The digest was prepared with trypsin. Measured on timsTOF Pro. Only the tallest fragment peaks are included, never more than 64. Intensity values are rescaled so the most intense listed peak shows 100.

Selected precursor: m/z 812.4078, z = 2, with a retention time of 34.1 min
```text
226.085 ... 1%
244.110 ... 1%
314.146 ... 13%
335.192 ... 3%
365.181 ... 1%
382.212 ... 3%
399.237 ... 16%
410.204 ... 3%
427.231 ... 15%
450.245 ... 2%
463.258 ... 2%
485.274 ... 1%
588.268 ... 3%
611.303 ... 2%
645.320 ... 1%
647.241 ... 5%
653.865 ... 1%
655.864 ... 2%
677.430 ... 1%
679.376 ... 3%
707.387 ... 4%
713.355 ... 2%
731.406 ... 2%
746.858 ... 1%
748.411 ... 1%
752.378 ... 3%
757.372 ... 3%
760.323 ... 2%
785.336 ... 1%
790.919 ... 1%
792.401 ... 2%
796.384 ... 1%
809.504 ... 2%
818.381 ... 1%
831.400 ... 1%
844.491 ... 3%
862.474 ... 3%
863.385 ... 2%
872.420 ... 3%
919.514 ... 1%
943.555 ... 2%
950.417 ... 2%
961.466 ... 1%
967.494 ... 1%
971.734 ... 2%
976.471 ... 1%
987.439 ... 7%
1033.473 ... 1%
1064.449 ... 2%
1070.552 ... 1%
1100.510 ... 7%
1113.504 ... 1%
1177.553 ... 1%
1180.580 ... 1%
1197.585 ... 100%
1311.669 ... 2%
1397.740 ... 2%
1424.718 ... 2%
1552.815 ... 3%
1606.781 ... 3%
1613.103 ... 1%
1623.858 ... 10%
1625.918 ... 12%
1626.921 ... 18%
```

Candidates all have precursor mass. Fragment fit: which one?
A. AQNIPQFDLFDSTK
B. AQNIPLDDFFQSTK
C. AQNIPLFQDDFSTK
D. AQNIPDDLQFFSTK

B, sequence AQNIPLDDFFQSTK. Totals of matched b and y ions: 6 for A, 9 for B, 7 for C and 6 for D.

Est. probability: 99%
What each peak is: b(3) (314.146) | y(3) (335.192) | a(4) (399.237) | b(4)-NH3 (410.204) | b(4) (427.231) | y(4) (463.258) | int. PLDDF (588.268) | y(7) (872.420) | y(8) (987.439) | y(9) (1100.510) | y(10) (1197.585) | y(12) (1424.718)